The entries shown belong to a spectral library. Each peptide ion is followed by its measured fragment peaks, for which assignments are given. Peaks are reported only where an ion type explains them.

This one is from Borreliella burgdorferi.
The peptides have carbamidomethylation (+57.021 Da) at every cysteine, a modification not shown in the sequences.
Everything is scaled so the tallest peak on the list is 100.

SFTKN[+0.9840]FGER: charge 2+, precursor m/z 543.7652
84.045 (14) <imm(E-H2O)>
84.081 (51) <imm(K-NH3)>
102.055 (30) <imm(E)>
120.081 (21) <imm(F)>
175.119 (18) <y1>
207.113 (87) <a2>
235.108 (30) <b2>
426.715 (12) <y7^2+>
508.252 (75) <y4>
534.760 (11) <parent-H2O^2+>
606.255 (11) <y5-NH3>
623.279 (100) <y5>
751.375 (31) <y6>
852.422 (46) <y7>
Confidence: 99%